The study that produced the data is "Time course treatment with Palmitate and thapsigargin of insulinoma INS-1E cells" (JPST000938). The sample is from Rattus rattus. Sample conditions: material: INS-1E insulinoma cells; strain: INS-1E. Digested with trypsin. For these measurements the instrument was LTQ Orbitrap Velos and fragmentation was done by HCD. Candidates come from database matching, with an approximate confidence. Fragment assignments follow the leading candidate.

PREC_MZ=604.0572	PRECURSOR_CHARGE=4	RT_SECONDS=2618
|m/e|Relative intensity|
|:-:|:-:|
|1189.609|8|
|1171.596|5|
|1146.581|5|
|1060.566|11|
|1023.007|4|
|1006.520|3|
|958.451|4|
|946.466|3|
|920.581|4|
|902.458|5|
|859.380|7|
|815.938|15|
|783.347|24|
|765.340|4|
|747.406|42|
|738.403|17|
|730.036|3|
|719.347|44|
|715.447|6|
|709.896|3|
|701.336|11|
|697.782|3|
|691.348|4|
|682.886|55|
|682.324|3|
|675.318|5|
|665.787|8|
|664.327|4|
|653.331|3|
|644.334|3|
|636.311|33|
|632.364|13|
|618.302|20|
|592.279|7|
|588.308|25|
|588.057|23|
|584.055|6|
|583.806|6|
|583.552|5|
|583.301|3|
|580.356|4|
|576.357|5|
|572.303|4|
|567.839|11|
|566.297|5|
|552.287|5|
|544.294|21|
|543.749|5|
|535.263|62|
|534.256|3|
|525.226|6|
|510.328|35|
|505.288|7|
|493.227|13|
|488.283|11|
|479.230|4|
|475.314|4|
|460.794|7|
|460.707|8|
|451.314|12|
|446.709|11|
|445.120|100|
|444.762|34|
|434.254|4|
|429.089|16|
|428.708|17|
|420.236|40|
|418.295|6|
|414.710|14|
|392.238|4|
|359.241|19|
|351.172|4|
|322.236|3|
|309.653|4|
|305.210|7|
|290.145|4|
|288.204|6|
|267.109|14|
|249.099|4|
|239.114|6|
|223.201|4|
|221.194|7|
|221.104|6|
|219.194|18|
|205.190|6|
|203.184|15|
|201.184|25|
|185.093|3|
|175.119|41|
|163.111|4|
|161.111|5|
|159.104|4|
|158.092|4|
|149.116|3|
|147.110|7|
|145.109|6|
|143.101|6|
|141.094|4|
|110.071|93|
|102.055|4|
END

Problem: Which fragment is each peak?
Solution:
m/z 175.119: y1
m/z 288.204: y2
m/z 359.241: y3
m/z 488.283: y4
m/z 920.581: y5
m/z 460.794: y5++
m/z 510.328: y6++
m/z 567.839: y7++
m/z 632.364: y8++
m/z 682.886: y9++
m/z 747.406: y10++
m/z 815.938: y11++
m/z 544.294: y11+++
m/z 420.236: b1
m/z 535.263: b2
m/z 636.311: b3
m/z 783.347: b4
m/z 460.707: b5++
m/z 525.226: b6++
m/z 697.782: b9++
m/z 158.092: y1-NH3
m/z 738.403: y10-H2O++
m/z 618.302: b3-H2O
m/z 719.347: b4-CH4SO
m/z 765.340: b4-H2O
m/z 392.238: a1
m/z 588.057: prec-CH4SO++++
m/z 239.114: HE-CO internal
m/z 249.099: HE-H2O internal
m/z 267.109: HE internal
m/z 102.055: imm(E)
m/z 110.071: imm(H)
m/z 305.210: tag ion
m/z 588.308: prec-CH4SO++++ 13C

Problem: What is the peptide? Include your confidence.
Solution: [iTRAQ8plex]-DDTM[Oxidation]HETEDVK[iTRAQ8plex]EAIR (99%)

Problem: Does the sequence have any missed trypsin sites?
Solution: The number of missed sites is 1: after K11.

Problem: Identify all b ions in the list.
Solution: b1, b2, b3, b4, b5, b6 and b9.

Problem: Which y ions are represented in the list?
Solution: y1, y2, y3, y4, y5, y6, y7, y8, y9, y10 and y11.

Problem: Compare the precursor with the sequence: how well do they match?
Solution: m/z calculated: 604.0586. Resulting error: -2.3 ppm.